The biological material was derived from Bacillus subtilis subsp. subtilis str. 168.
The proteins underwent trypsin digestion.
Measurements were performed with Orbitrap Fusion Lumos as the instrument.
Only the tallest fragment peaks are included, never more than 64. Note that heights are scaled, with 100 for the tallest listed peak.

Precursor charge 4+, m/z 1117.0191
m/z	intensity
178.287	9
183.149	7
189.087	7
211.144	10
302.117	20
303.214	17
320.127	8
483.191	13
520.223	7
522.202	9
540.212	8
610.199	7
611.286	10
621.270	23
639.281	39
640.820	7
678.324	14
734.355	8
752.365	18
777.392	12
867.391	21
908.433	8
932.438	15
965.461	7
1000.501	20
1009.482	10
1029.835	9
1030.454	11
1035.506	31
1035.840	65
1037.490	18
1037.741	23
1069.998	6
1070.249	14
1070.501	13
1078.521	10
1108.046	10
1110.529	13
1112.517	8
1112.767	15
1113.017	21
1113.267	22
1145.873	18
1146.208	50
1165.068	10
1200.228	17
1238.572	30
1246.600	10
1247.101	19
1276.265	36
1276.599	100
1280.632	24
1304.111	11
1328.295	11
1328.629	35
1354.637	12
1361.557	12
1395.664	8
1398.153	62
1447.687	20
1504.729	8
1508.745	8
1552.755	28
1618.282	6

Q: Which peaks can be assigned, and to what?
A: 183.149 = internal-PL-CO, 189.087 = b2, 211.144 = internal-PL, 302.117 = b3-H2O, 303.214 = y2, 320.127 = b3, 483.191 = b4, 522.202 = b5-H2O, 540.212 = b5, 611.286 = a6, 621.270 = b6-H2O, 639.281 = b6, 640.820 = y11 2+, 678.324 = y5, 734.355 = b7-H2O, 752.365 = b7, 777.392 = y6, 867.391 = b8, 908.433 = y7, 932.438 = y25 3+, 965.461 = y26 3+, 1000.501 = y18 2+, 1009.482 = y8, 1030.454 = b9, 1035.506 = y28 3+, 1035.840 = y28 3+ isotope, 1069.998 = y38 4+, 1070.249 = y38 4+ isotope, 1070.501 = y38 4+ 2nd isotope, 1078.521 = y29 3+, 1108.046 = y20 2+, 1110.529 = y9, 1112.517 = parent-H2O 4+, 1112.767 = parent-NH3 4+, 1113.017 = parent-NH3 4+ isotope, 1113.267 = parent-NH3 4+ 2nd isotope, 1145.873 = y31 3+, 1146.208 = y31 3+ isotope, 1165.068 = y21 2+, 1200.228 = y32 3+, 1238.572 = y33 3+, 1246.600 = y22 2+, 1247.101 = y22 2+ isotope, 1276.265 = y34 3+, 1276.599 = y34 3+ isotope, 1280.632 = y11, 1304.111 = y23 2+, 1328.295 = y36 3+, 1328.629 = y36 3+ isotope, 1354.637 = y24 2+, 1361.557 = b12, 1395.664 = y12, 1398.153 = y25 2+, 1447.687 = y26 2+, 1508.745 = y13, 1552.755 = y28 2+

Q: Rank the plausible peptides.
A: TSMYGVLDYSDEPLVSTDYNTNPHSAVIDGLTTMVMEDRK 0.99